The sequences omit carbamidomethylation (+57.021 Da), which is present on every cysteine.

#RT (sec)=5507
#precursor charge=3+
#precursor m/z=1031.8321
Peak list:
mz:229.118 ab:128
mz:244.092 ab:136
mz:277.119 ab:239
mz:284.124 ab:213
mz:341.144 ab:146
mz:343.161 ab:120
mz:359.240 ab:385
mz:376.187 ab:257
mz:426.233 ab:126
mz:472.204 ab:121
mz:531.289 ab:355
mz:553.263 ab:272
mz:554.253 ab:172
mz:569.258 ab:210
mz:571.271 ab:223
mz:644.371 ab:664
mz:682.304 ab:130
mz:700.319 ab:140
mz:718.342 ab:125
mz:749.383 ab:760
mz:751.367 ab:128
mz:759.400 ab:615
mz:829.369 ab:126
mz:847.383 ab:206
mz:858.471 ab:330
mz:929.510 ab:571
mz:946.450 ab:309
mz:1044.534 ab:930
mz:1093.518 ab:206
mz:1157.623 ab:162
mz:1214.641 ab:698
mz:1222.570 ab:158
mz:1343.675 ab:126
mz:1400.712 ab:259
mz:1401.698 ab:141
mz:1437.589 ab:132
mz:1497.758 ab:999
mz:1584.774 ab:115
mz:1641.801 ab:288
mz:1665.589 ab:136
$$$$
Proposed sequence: EVENVEFVFEVMGSPGEGIDAVDLGDALR (confidence 99%)
Chemical formula: C135H209N33O48S | Calculated mass: 3092.4648 Da | Bond coverage: 22 of 28 | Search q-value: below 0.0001 | Measured neutral mass: 3092.474 Da | Order taken from the database: E1-V2, E3-N4, V11-M12, G25-D26, A27-R29
Interpreted peaks: 229.118 [b2], 244.092 [internal-EN], 277.119 [internal-EF], 284.124 [internal-PGE], 341.144 [internal-PGEG], 343.161 [internal-VEN], 359.240 [y3], 376.187 [internal-VEF], 472.204 [b4], 531.289 [y5], 553.263 [b5-H2O], 554.253 [b5-NH3], 569.258 [internal-PGEGID], 571.271 [b5], 644.371 [y6], 682.304 [b6-H2O], 700.319 [b6], 749.383 [y15^2+], 759.400 [y7], 829.369 [b7-H2O], 847.383 [b7], 858.471 [y8], 929.510 [y9], 946.450 [b8], 1044.534 [y10], 1093.518 [b9], 1157.623 [y11], 1214.641 [y12], 1222.570 [b10], 1343.675 [y13], 1400.712 [y14], 1497.758 [y15], 1584.774 [y16], 1641.801 [y17]

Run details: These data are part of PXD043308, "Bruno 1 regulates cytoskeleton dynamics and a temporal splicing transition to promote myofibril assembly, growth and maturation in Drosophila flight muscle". The specimen is from Drosophila melanogaster. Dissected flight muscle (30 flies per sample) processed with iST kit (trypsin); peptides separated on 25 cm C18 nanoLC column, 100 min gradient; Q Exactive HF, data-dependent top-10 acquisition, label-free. Enzymatic digestion was performed using trypsin. Peptides were fragmented with HCD and the spectra were recorded on Q Exactive HF.